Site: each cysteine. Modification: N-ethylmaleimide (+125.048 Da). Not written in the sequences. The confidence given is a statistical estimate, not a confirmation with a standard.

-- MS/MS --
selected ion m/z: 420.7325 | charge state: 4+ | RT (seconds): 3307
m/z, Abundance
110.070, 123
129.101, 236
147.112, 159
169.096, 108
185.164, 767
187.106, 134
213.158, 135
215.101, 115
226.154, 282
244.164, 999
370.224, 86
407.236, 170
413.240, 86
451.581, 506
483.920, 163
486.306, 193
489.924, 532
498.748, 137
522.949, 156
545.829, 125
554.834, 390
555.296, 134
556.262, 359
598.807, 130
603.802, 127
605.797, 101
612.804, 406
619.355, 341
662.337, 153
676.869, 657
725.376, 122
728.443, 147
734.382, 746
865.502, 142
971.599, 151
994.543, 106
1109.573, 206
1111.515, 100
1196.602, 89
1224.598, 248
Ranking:
#1 LVDN[Deamidated]EHTIRPFIPK, 0.98
Formula: C77H122N20O22
Bond coverage: 9 of 13
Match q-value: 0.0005
Precursor neutral mass: 1678.901 Da
Order not shown by the fragments: T7-F11
Peak identities: y_1 +K at 147.112, y_2 +P at 244.164, y_8 at 971.599, y_8(2+) at 486.306, y_9(2+) +H at 554.834, y_9(3+) at 370.224, y_10(2+) +E at 619.355, y_10(3+) at 413.240, y_11(2+) +N[Deamidated] at 676.869, y_11(3+) at 451.581, y_12(2+) +D at 734.382, y_12(3+) at 489.924, y_13(3+) +V at 522.949, b_2 +LV at 213.158, b_11(2+) at 662.337, y_1-18 at 129.101, y_2-18 at 226.154, y_9-18(2+) at 545.829, y_12-18(2+) at 725.376, a_2 at 185.164, int VD-28 at 187.106, int VD at 215.101, imm. H at 110.070

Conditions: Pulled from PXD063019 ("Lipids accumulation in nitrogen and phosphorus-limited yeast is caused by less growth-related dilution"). Species listed for the study: Yarrowia lipolytica and Rhodotorula toruloides. The sample: strain: IFO0880; material: cells; method: label-free data-dependent acquisition, Orbitrap Fusion Lumos. The proteins underwent trypsin digestion. Note that fragmentation was by HCD.